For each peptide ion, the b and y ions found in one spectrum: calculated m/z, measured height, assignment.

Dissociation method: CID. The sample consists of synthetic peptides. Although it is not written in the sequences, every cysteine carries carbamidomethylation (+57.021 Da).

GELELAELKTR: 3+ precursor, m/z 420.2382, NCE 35
  187.071|12 "b2"
  259.176|3 "y4²⁺"
  300.155|3 "b3"
  323.698|3 "y5²⁺"
  359.216|4 "y6²⁺"
  480.280|31 "y8²⁺"
  536.822|100 "y9²⁺"

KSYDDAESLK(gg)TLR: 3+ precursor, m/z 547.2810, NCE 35
  175.119|14 "y1"
  216.134|2 "b2"
  288.203|26 "y2"
  316.198|29 "y4²⁺"
  340.648|2 "b6²⁺"
  372.740|30 "y5²⁺"
  379.198|3 "b3"
  389.251|90 "y3"
  405.169|5 "b7²⁺"
  416.256|46 "y6²⁺"
  448.685|11 "b8²⁺"
  480.777|4 "y7²⁺"
  494.225|10 "b4"
  505.227|2 "b9²⁺"
  516.296|51 "y8²⁺"
  573.809|5 "y9²⁺"
  609.251|30 "b5"
  626.296|19 "b10²⁺"
  631.389|100 "y4"
  676.820|10 "b11²⁺"
  680.289|20 "b6"
  712.854|10 "y11²⁺"
  733.362|18 "b12²⁺"
  744.473|18 "y5"
  756.370|90 "y12²⁺"
  809.331|42 "b7"
  831.505|28 "y6"
  896.363|25 "b8"
  960.547|4 "y7"
  1009.447|18 "b9"
  1031.584|1 "y8"
  1261.638|1 "y10"

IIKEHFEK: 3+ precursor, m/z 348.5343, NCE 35
  147.113|5 "y1"
  227.175|11 "b2"
  242.660|2 "b4²⁺"
  276.155|2 "y2"
  280.645|3 "y4²⁺"
  311.190|6 "b5²⁺"
  384.724|1 "b6²⁺"
  409.214|79 "y6²⁺"
  423.224|8 "y3"
  449.245|15 "b7²⁺"
  465.756|100 "y7²⁺"
  560.283|2 "y4"
  689.325|7 "y5"

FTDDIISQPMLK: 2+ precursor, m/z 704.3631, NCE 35
  249.123|2 "b2"
  260.197|7 "y2"
  352.194|5 "y6²⁺"
  364.150|2 "b3"
  391.237|7 "y3"
  408.736|2 "y7²⁺"
  465.278|5 "y8²⁺"
  479.177|14 "b4"
  488.290|100 "y4"
  522.792|7 "y9²⁺"
  580.305|7 "y10²⁺"
  592.261|34 "b5"
  616.349|20 "y5"
  630.829|18 "y11²⁺"
  792.377|9 "b7"
  816.465|73 "y7"
  920.436|36 "b8"
  929.549|11 "y8"
  1017.489|2 "b9"
  1044.576|11 "y9"
  1148.529|7 "b10"
  1159.603|14 "y10"
  1260.650|5 "y11"
  1261.613|23 "b11"

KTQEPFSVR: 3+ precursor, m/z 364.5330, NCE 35
  115.579|3 "b2²⁺"
  175.119|42 "y1"
  181.113|5 "y3²⁺"
  230.150|8 "b2"
  244.129|10 "b4²⁺"
  274.187|8 "y2"
  292.656|8 "b5²⁺"
  303.174|100 "y5²⁺"
  358.208|42 "b3"
  361.219|11 "y3"
  409.706|7 "b7²⁺"
  431.725|3 "y7²⁺"
  487.251|41 "b4"
  508.288|14 "y4"
  584.304|15 "b5"
  605.341|12 "y5"
  731.372|3 "b6"

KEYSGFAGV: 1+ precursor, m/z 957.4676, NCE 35
  393.213|2 "y4"
  421.208|6 "b3"
  450.235|2 "y5"
  508.240|11 "b4"
  537.267|6 "y6"
  565.262|10 "b5"
  700.330|15 "y7"
  712.330|59 "b6"
  783.367|100 "b7"
  829.373|6 "y8"
  840.389|36 "b8"

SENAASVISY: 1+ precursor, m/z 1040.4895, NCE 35
  331.125|2 "b3"
  382.197|2 "y3"
  402.162|2 "b4"
  473.199|19 "b5"
  481.266|2 "y4"
  560.231|11 "b6"
  568.298|8 "y5"
  639.335|9 "y6"
  659.299|52 "b7"
  710.372|15 "y7"
  772.384|100 "b8"
  824.415|36 "y8"
  859.416|91 "b9"

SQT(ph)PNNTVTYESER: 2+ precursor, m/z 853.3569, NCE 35
  304.162|2 "y2"
  391.194|18 "y3"
  397.112|27 "b3"
  492.735|1 "y8²⁺"
  520.236|31 "y4"
  549.757|2 "y9²⁺"
  606.778|2 "y10²⁺"
  608.208|10 "b5"
  655.305|12 "y11²⁺"
  683.299|34 "y5"
  722.250|12 "b6"
  745.812|15 "y12²⁺"
  784.347|100 "y6"
  809.841|4 "y13²⁺"
  823.298|6 "b7"
  883.416|24 "y7"
  922.367|4 "b8"
  984.463|24 "y8"
  1023.414|2 "b9"
  1098.506|12 "y9"
  1186.478|2 "b10"
  1212.549|1 "y10"
  1309.602|81 "y11"
  1315.520|7 "b11"
  1402.552|2 "b12"
  1490.616|9 "y12"
  1531.595|1 "b13"

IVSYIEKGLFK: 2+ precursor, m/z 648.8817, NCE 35
  213.160|6 "b2"
  294.181|5 "y2"
  300.192|3 "b3"
  407.265|1 "y3"
  417.242|2 "b7²⁺"
  417.758|5 "y7²⁺"
  445.753|4 "b8²⁺"
  463.255|3 "b4"
  464.287|12 "y4"
  499.289|7 "y8²⁺"
  542.805|100 "y9²⁺"
  575.829|2 "b10²⁺"
  576.339|3 "b5"
  592.382|43 "y5"
  705.382|3 "b6"
  721.424|22 "y6"
  833.477|1 "b7"
  834.508|26 "y7"
  890.498|2 "b8"
  997.572|11 "y8"
  1003.582|6 "b9"
  1084.604|58 "y9"
  1150.651|6 "b10"
  1183.672|2 "y10"

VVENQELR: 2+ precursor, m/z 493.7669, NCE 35
  175.119|16 "y1"
  199.144|24 "b2"
  288.203|12 "y2"
  328.187|9 "b3"
  330.177|2 "y5²⁺"
  394.698|15 "y6²⁺"
  417.246|14 "y3"
  442.230|7 "b4"
  444.233|21 "y7²⁺"
  545.304|9 "y4"
  570.288|5 "b5"
  659.347|25 "y5"
  699.331|6 "b6"
  788.390|100 "y6"
  812.415|9 "b7"
  887.458|5 "y7"